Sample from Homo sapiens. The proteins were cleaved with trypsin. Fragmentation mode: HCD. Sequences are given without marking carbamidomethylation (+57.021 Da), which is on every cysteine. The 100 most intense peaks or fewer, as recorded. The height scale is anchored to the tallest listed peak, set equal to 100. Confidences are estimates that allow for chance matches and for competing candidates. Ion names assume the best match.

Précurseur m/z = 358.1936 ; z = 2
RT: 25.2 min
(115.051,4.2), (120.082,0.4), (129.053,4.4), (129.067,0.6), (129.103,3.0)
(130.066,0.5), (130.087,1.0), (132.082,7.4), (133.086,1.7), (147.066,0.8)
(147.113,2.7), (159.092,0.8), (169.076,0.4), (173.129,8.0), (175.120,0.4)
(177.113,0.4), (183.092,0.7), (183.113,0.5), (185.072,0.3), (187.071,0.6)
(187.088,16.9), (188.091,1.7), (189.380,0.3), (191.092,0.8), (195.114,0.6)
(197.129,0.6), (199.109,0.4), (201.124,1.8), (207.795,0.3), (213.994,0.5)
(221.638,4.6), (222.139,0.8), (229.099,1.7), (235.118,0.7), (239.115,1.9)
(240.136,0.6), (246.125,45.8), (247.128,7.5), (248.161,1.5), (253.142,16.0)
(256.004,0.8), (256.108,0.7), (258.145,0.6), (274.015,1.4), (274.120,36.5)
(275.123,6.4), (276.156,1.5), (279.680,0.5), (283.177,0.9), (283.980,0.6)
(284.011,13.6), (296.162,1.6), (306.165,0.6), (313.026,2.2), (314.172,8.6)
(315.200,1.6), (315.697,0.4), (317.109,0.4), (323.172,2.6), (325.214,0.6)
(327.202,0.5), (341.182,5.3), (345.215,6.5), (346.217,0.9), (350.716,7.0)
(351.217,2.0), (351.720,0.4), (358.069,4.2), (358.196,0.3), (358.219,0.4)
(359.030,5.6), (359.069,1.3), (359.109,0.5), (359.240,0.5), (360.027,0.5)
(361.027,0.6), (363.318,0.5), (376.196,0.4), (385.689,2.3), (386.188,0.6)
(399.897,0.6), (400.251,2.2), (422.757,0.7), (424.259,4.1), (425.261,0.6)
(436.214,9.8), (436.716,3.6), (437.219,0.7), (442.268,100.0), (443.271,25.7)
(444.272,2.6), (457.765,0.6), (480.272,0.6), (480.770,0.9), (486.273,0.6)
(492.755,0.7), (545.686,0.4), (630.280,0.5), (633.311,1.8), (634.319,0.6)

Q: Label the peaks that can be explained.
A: 147.11: y1, 248.16: y2, 345.22: y3, 442.27: y4, 221.64: y4++, 274.12: b2, 129.10: y1-H2O, 130.09: y1-NH3, 327.20: y3-H2O, 424.26: y4-H2O, 306.17: y5-NH3++, 256.11: b2-H2O, 246.13: a2, 358.20: p++, 195.11: int(PP), 199.11: int(PT), 296.16: int(PPT), 159.09: immonium W, 222.14: y4++ isotope, 247.13: a2 isotope, 275.12: b2 isotope, 346.22: y3 isotope, 425.26: y4-H2O isotope, 443.27: y4 isotope, 444.27: y4 2nd isotope

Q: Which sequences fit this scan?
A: SWPPTK
Probability correct: 0.90